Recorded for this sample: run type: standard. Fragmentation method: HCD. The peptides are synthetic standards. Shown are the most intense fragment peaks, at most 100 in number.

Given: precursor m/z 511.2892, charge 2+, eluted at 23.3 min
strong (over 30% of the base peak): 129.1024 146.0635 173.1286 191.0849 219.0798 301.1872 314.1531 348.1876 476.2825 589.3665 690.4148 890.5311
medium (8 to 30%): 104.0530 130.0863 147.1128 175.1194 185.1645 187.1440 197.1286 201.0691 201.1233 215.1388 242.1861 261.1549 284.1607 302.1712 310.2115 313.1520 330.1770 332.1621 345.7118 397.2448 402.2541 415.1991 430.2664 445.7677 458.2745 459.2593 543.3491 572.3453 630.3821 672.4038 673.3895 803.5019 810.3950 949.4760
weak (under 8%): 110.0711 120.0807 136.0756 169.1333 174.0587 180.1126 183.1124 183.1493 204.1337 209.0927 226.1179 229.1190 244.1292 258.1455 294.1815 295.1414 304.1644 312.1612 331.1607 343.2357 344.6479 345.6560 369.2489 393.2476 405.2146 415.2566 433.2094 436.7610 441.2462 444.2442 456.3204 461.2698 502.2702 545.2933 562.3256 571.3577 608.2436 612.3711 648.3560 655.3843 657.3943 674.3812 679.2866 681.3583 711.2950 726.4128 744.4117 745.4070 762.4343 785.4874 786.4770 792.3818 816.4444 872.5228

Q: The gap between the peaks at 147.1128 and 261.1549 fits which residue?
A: The two peaks differ by 114.0421; this matches asparagine (N), residue mass 114.0429.

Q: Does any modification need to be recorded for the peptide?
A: No modification to report.

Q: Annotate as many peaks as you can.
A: 147.1128 y_1 +K; 261.1549 y_2 +N; 348.1876 y_3 +S; 476.2825 y_4 +K; 589.3665 y_5 +L; 690.4148 y_6 +T; 345.7118 y_6²⁺; 803.5019 y_7 +L; 402.2541 y_7²⁺; 890.5311 y_8 +S; 445.7677 y_8²⁺; 219.0798 b_2 +MS; 332.1621 b_3 +L; 433.2094 b_4 +T; 674.3812 b_6 +LK; 129.1024 y_1-H2O; 130.0863 y_1-NH3; 244.1292 y_2-NH3; 330.1770 y_3-H2O; 331.1607 y_3-NH3; 458.2745 y_4-H2O; 459.2593 y_4-NH3; 571.3577 y_5-H2O; 572.3453 y_5-NH3; 672.4038 y_6-H2O; 673.3895 y_6-NH3; 785.4874 y_7-H2O; 786.4770 y_7-NH3; 393.2476 y_7-H2O²⁺; 872.5228 y_8-H2O; 436.7610 y_8-H2O²⁺; 201.0691 b_2-H2O; 314.1531 b_3-H2O; 415.1991 b_4-H2O; 191.0849 a_2; 304.1644 a_3; 405.2146 a_4; 173.1286 int(SL-CO); 183.1124 int(SL-H2O); 187.1440 int(LT-CO); 197.1286 int(LT-H2O); 201.1233 int(SL); 215.1388 int(LT); 242.1861 int(LK); 284.1607 int(SLT-H2O); 302.1712 int(SLT); 343.2357 int(TLK); 415.2566 int(SLTL); 430.2664 int(TLKS); 456.3204 int(LTLK); 104.0530 Imm-M

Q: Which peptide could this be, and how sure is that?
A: MSLTLKSNK
Confidence: high, 99%

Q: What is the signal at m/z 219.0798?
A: mz=219.0798; ion=b_2; description=the first 2 residues (MS), charge 1+